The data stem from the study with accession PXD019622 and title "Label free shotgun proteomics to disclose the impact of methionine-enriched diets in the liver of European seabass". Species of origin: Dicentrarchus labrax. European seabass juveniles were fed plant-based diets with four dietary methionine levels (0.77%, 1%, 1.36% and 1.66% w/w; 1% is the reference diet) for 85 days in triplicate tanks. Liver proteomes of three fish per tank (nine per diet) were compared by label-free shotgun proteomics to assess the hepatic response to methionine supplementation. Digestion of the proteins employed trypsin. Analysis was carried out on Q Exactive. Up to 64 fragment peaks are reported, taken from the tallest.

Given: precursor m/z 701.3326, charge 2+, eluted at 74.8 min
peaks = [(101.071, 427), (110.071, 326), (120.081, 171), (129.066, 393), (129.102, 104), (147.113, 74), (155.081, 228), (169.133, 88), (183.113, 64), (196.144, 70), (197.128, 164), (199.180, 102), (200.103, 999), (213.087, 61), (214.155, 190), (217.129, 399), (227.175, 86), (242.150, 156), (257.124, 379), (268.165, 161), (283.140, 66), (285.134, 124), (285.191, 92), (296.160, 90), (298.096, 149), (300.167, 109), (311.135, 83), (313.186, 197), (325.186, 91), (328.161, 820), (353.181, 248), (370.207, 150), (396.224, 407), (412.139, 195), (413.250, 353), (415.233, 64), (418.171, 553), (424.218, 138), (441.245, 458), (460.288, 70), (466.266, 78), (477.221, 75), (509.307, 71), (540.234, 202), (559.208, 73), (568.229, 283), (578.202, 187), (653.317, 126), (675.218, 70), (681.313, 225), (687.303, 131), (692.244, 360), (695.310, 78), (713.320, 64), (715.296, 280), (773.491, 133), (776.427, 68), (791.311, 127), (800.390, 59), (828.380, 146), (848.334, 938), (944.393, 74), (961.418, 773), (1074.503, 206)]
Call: AGAQIIGVNC[Carbamidomethyl]HFD
ID confidence: 99%
Monoisotopic mass: 1400.6507 Da; Mass error: -0.0 ppm; Share of listed intensity explained: 67%; Cleavages seen: 9 of 12; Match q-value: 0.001; Neutral mass: 1400.651 Da; Cleavage: one end was not made by the enzyme; Residues whose order the peaks leave open: A1-G2, H11-D13
Peaks accounted for: 418.171 (y3) | 578.202 (y4) | 692.244 (y5) | 791.311 (y6) | 848.334 (y7) | 961.418 (y8) | 1074.503 (y9) | 129.066 (b2) | 200.103 (b3) | 328.161 (b4) | 441.245 (b5) | 675.218 (y5-17) | 944.393 (y8-17) | 311.135 (b4-17) | 424.218 (b5-17) | 101.071 (a2) | 300.167 (a4) | 413.250 (a5) | 199.180 (internal II-28) | 214.155 (internal QI-28) | 227.175 (internal II) | 242.150 (internal QI) | 257.124 (internal GAQ) | 285.134 (internal HF) | 298.096 (internal C[Carbamidomethyl]H) | 313.186 (internal AQI) | 370.207 (internal GAQI) | 412.139 (internal NC[Carbamidomethyl]H) | 559.208 (internal NC[Carbamidomethyl]HF) | 110.071 (imm H) | 120.081 (imm F)